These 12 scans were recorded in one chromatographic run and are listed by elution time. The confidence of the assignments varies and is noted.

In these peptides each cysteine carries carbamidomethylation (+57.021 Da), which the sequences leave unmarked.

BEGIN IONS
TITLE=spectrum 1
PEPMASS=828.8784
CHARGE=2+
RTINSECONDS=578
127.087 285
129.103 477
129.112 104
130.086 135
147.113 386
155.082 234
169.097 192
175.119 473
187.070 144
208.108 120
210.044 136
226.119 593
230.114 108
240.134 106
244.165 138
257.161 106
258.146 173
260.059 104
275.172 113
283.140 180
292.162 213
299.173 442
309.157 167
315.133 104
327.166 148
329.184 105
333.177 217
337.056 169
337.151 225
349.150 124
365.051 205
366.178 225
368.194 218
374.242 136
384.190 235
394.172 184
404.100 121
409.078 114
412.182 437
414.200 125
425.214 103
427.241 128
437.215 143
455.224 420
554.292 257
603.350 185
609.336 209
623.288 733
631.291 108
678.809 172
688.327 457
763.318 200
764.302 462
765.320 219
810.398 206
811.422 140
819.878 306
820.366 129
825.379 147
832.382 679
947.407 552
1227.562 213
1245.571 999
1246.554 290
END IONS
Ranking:
  GPAGEP[+15.9949]GKDGSP[+15.9949]GGQGEK, fair
Precursor neutral mass: 1655.742 Da
Explained peaks:
147.113	y1
333.177	y3
688.327	y7
832.382	y9
947.407	y10
1245.571	y13
623.288	y13^2+
155.082	b2
226.119	b3
283.140	b4
412.182	b5
825.379	b9
129.103	y1-H2O
130.086	y1-NH3
258.146	y2-H2O
1227.562	y13-H2O
678.809	y14-H2O^2+
208.108	b3-H2O
394.172	b5-H2O
127.087	a2
384.190	a5
819.878	p-H2O^2+
820.366	p-NH3^2+
169.097	PA internal
187.070	GE internal
299.173	P[+15.9949]GK internal
315.133	QGE internal
414.200	P[+15.9949]GKD internal

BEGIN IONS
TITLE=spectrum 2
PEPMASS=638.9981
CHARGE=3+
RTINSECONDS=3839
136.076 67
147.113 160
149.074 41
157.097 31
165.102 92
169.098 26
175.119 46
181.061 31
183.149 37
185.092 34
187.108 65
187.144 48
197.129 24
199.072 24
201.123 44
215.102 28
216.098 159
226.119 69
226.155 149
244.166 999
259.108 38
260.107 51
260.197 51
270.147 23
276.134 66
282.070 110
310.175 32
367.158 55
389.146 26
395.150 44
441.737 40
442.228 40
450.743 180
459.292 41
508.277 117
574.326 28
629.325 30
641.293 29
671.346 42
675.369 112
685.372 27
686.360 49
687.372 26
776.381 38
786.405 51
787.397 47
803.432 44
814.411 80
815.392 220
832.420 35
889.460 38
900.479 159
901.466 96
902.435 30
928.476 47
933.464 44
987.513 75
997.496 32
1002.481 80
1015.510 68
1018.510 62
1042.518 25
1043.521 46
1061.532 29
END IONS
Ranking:
  TIREEGQ[+0.9840]ISPQTDAQLK, firm
Elemental formula: C80H135N23O31; Backbone bonds with an ion: 10 of 16; From protein: ATP synthase subunit alpha, mitochondrial (atp-1, Q9XXK1); Precursor neutral mass: 1913.972 Da
Explained peaks:
147.113	y1
260.197	y2
459.292	y4
574.326	y5
675.369	y6
803.432	y7
900.479	y8
450.743	y8^2+
987.513	y9
629.325	b5
815.392	b7
928.476	b8
1015.510	b9
671.346	b12^2+
786.405	y7-NH3
441.737	y8-H2O^2+
442.228	y8-NH3^2+
197.129	b2-H2O
997.496	b9-H2O
187.144	a2
787.397	a7
641.293	PQTDAQ internal

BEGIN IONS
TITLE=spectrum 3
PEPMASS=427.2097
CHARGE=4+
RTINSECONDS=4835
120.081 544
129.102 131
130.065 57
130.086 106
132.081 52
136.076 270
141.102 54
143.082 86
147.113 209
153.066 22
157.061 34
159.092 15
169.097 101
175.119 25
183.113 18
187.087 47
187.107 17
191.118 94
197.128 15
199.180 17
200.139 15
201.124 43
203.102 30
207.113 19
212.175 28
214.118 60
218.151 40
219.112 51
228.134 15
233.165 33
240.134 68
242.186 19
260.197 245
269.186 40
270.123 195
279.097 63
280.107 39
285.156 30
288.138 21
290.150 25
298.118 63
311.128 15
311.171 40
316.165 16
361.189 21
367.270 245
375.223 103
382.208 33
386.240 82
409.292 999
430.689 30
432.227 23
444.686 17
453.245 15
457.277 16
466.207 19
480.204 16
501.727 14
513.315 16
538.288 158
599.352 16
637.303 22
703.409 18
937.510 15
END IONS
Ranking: unassigned
Precursor neutral mass: 1704.810 Da

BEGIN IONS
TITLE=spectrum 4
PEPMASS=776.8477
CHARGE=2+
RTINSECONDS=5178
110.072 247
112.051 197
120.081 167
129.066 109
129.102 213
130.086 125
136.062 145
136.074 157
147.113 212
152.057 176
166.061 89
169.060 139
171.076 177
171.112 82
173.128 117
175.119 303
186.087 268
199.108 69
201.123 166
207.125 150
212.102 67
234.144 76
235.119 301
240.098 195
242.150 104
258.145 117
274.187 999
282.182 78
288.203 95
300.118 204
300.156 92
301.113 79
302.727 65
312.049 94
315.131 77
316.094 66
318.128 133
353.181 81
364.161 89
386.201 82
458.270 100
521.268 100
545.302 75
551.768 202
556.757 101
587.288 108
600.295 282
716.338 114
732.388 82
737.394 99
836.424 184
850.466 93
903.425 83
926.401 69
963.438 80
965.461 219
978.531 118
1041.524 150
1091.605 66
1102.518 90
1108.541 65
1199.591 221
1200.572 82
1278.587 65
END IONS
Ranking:
  GQEETM[+15.9949]LDEVEQK with an M+1 precursor, fair
Precursor neutral mass: 1551.681 Da (M+1 peak)
Explained peaks:
147.113	y1
1108.541	y9
186.087	b2
315.131	b3
129.102	y1-H2O
130.086	y1-NH3
258.145	y2-NH3
386.201	y3-H2O
169.060	b2-NH3

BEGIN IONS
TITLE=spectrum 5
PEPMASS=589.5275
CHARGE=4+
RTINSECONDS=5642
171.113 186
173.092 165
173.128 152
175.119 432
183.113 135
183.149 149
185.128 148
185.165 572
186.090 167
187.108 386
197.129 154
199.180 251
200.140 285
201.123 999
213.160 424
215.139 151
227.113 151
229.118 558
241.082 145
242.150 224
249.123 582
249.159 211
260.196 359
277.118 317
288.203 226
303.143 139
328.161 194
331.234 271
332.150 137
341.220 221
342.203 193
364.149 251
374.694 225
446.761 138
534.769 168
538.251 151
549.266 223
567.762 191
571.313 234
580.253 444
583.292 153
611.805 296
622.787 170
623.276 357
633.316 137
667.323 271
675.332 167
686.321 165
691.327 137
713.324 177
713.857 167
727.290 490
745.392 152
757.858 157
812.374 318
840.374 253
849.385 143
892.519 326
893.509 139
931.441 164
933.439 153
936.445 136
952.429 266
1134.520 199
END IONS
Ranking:
  YRMEM[+15.9949]LYEGPHDDEAAVAIK with an M+1 precursor, good
Elemental formula: C102H156N26O34S2; Backbone bonds with an ion: 9 of 19; From protein: Elongation factor 2 (eef-2, P29691); Precursor neutral mass: 2354.081 Da (M+1 peak)
Explained peaks:
260.196	y2
331.234	y3
534.769	y10^2+
583.292	y11^2+
611.805	y12^2+
757.858	y14^2+
952.429	y17^2+
580.253	b4
727.290	b5
364.149	b5^2+
840.374	b6
342.203	y7-H2O^2+
667.323	y13-H2O^2+
303.143	b2-NH3
812.374	a6
242.150	AAV internal

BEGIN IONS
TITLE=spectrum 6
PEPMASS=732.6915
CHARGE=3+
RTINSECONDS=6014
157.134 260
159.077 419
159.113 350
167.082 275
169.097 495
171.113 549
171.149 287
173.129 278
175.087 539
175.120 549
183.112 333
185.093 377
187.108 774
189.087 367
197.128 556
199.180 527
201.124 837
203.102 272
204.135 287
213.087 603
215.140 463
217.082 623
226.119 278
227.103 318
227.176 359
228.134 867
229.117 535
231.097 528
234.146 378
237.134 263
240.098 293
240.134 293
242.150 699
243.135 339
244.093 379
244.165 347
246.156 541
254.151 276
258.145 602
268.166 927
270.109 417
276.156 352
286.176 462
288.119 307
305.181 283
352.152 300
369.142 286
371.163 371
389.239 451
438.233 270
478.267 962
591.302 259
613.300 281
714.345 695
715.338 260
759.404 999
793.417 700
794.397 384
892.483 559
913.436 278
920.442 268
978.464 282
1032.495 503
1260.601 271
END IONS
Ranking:
  AAVENGASHVDISGEPAW[+15.9949]IEK, speculative
Precursor neutral mass: 2195.053 Da
Explained peaks:
276.156	y2
389.239	y3
591.302	y4
759.404	y6
1032.495	y9
1260.601	y11
913.436	y17^2+
242.150	b3
613.300	b7
258.145	y2-H2O

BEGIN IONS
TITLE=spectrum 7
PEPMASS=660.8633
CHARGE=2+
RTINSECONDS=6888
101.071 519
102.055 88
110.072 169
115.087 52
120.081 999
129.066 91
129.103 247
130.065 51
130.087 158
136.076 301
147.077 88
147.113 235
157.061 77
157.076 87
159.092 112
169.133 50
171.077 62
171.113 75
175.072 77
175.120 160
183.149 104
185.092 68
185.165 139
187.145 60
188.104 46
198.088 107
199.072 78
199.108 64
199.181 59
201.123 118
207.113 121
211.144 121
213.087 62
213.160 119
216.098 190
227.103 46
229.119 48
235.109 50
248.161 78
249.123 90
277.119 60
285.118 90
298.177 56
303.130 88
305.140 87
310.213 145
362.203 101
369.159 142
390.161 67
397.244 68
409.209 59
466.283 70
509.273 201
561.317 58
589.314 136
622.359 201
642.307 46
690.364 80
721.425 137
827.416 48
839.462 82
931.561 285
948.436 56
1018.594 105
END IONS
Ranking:
  SSQSPLVIFNTK, firm
Elemental formula: C59H97N15O19; Backbone bonds with an ion: 9 of 11; From protein: Gamma-glutamyltranspeptidase 1 (C53D5.5, Q9N5V4); Precursor neutral mass: 1319.712 Da; Peptide ends: one end was not made by the enzyme
Explained peaks:
147.113	y1
248.161	y2
362.203	y3
509.273	y4
622.359	y5
721.425	y6
931.561	y8
466.283	y8^2+
1018.594	y9
175.072	b2
303.130	b3
390.161	b4
129.103	y1-H2O
130.087	y1-NH3
157.061	b2-H2O
285.118	b3-H2O
147.077	a2
298.177	SPL internal
310.213	PLV internal
397.244	SPLV internal
101.071	imm. Q
120.081	imm. F

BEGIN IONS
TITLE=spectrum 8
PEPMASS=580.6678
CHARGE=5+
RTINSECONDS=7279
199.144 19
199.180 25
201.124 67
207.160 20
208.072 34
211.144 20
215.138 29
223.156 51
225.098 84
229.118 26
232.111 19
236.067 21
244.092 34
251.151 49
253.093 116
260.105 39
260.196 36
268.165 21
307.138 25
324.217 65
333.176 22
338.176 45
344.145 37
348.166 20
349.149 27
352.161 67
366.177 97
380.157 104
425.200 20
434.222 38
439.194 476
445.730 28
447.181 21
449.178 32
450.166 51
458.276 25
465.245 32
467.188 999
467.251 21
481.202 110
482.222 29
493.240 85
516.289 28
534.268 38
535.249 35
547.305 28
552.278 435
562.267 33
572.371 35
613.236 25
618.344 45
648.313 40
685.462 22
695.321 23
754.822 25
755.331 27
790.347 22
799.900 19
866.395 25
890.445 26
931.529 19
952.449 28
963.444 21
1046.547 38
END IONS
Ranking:
  VCVFGDQHHLDEAAAGDIPSMSADDLK with an M+1 precursor, good
Elemental formula: C122H188N34O44S2; Backbone bonds with an ion: 7 of 26; Precursor neutral mass: 2898.303 Da (M+1 peak)
Explained peaks:
260.196	y2
648.313	y6
866.395	y8
963.444	y9
482.222	y9^2+
260.105	b2
754.822	b13^2+
790.347	b14^2+
232.111	a2

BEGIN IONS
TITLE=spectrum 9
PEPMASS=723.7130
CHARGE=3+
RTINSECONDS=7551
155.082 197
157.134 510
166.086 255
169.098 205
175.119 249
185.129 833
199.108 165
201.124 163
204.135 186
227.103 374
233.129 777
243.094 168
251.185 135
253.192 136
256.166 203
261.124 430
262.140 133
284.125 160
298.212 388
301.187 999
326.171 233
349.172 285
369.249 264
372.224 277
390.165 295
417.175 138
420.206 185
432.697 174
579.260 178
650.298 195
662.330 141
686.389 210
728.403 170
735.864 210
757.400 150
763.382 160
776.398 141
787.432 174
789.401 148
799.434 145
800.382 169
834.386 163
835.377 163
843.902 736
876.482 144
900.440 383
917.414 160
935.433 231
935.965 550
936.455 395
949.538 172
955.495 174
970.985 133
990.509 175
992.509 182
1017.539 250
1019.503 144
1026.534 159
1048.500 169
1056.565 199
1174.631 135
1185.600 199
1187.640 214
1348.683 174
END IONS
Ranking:
  LAIALSESEDLAHRIEASDK with an M+1 precursor, firm
Elemental formula: C92H154N26O34; Backbone bonds with an ion: 12 of 19; From protein: Myosin-1 (myo-1, P02567); Precursor neutral mass: 2168.117 Da (M+1 peak)
Explained peaks:
262.140	y2
349.172	y3
420.206	y4
662.330	y6
955.495	y8
1026.534	y9
735.864	y13^2+
800.382	y14^2+
843.902	y15^2+
900.440	y16^2+
935.965	y17^2+
992.509	y18^2+
185.129	b2
298.212	b3
369.249	b4
166.086	y3-H2O^2+
1019.503	y19-NH3^2+
157.134	a2
256.166	AIA internal

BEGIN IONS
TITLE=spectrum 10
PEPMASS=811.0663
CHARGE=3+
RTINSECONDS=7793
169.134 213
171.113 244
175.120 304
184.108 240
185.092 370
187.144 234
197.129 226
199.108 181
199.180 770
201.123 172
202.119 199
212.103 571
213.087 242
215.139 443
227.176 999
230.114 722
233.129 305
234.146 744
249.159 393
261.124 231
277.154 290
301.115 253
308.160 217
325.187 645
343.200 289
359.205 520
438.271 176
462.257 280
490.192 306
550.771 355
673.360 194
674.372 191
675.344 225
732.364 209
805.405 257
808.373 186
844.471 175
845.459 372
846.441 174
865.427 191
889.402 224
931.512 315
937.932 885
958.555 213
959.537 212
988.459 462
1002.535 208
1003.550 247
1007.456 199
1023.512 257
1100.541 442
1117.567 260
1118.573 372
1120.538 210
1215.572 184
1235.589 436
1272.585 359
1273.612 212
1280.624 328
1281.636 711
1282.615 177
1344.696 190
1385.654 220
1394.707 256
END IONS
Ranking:
  QTLITPYNDLGN[+0.9840]GRFYDEVSK, firm
Elemental formula: C108H163N27O37; Backbone bonds with an ion: 11 of 20; From protein: F-actin-capping protein subunit alpha (cap-1, P34685); Precursor neutral mass: 2430.177 Da
Explained peaks:
234.146	y2
462.257	y4
1100.541	y9
550.771	y9^2+
1215.572	y10
1272.585	y11
1385.654	y12
889.402	y15^2+
937.932	y16^2+
988.459	y17^2+
230.114	b2
343.200	b3
212.103	b2-H2O
213.087	b2-NH3
325.187	b3-H2O
438.271	b4-H2O
202.119	a2
490.192	PYND internal

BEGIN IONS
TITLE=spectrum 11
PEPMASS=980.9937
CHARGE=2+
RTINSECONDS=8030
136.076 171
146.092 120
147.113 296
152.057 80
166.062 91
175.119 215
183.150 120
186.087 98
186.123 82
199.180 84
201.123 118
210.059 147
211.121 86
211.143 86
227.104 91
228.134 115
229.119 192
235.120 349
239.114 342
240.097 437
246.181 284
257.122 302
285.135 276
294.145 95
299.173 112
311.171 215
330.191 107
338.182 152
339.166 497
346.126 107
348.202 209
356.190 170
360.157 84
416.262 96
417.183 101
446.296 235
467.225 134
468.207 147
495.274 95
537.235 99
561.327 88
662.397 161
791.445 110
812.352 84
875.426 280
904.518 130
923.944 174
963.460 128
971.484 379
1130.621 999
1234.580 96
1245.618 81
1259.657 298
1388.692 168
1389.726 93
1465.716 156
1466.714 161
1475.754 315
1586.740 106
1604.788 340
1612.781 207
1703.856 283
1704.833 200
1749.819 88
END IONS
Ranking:
  QQVESEEPELEFVQLR with an M+1 precursor, good
Elemental formula: C85H134N22O31; Backbone bonds with an ion: 11 of 15; Precursor neutral mass: 1959.973 Da (M+1 peak)
Explained peaks:
175.119	y1
416.262	y3
662.397	y5
791.445	y6
904.518	y7
1130.621	y9
1259.657	y10
1388.692	y11
1475.754	y12
1604.788	y13
1703.856	y14
257.122	b2
356.190	b3
1586.740	y13-H2O
239.114	b2-H2O
240.097	b2-NH3
338.182	b3-H2O
339.166	b3-NH3
467.225	b4-H2O
468.207	b4-NH3
812.352	b7-H2O
971.484	p-H2O^2+
201.123	VE-CO internal
227.104	EP internal
228.134	QV internal
229.119	VE internal
346.126	ESE internal

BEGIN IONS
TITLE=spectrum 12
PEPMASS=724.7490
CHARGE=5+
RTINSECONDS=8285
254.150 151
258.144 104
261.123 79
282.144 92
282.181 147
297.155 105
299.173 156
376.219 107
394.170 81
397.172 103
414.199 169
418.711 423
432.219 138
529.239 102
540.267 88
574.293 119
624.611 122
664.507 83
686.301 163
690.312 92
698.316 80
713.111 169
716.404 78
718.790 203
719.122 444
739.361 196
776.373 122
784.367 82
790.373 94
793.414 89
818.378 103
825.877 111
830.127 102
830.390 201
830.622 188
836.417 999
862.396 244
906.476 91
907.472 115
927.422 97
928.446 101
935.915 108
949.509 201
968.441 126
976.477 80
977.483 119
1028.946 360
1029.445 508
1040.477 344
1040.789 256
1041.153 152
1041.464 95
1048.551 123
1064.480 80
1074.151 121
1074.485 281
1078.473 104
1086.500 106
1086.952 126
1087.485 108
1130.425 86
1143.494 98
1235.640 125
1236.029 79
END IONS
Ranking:
  ANLDPSAFVVYQGHHGDAGAEM[+15.9949]ADVVLPGAAYTEK with an M+3 precursor, tentative
  ANLDP[+15.9949]SAFVVYQGHHGDAGAEMADVVLPGAAYTEK with an M+3 precursor, speculative
The doubt is over which residue is modified.
Precursor neutral mass: 3618.709 Da (M+3 peak)
Explained peaks (first sequence):
540.267	y4
739.361	y7
836.417	y8
418.711	y8^2+
949.509	y9
299.173	b3
414.199	b4
258.144	y2-H2O
297.155	y5-H2O^2+
282.144	b3-NH3
397.172	b4-NH3

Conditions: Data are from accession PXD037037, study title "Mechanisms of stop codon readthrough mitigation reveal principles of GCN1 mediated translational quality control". Species in the dataset: Caenorhabditis elegans and Homo sapiens. Worm lysates were used for GFP-Trap or UV-crosslinked biotinylated-probe mRNA pull-down. Bound proteins were digested on-bead with the iST kit (trypsin) and measured label-free on a Q Exactive HF. The digesting enzyme was trypsin. Mass spectrometer Q Exactive HF, fragmentation HCD.